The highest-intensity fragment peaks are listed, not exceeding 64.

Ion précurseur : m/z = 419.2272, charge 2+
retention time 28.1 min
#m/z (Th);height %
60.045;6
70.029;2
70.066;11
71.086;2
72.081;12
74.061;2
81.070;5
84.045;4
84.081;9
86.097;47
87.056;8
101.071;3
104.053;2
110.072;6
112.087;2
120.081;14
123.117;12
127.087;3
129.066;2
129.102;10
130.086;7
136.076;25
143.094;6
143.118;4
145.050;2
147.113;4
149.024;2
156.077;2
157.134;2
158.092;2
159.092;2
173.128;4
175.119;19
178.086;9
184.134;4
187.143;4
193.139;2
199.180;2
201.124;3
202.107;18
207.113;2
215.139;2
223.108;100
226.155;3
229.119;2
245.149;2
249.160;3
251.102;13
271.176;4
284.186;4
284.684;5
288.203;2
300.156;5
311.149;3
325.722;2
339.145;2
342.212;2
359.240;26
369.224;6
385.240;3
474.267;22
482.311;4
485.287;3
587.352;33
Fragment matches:
m/z 175.119: y1
m/z 288.203: y2
m/z 359.240: y3
m/z 474.267: y4
m/z 587.352: y5
m/z 251.102: b2
m/z 158.092: y1-NH3
m/z 271.176: y2-NH3
m/z 342.212: y3-NH3
m/z 60.045: a1
m/z 223.108: a2
m/z 201.124: internal LD-CO
m/z 229.119: internal LD
m/z 300.156: internal LDA
m/z 86.097: imm(L/I)
m/z 112.087: imm(R-NH3)
m/z 136.076: imm(Y)
Interpretation: SYLDAIR (almost certain)
Modified residues: none | Chemical formula: C37H60N10O12 | Monoisotopic mass: 836.4392 Da | Error: +0.8 ppm | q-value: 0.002 | From protein: E3 ubiquitin-protein ligase makorin-2 (MKRN2, Q9H000) | Position in protein: 146-152 | Specificity: one end was not made by the enzyme | Stretches of unproven order: S1-Y2

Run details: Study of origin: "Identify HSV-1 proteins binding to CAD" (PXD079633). The sample analysed here came from Homo sapiens. Digest: trypsin. For these measurements the instrument was Q Exactive and fragmentation was done by HCD.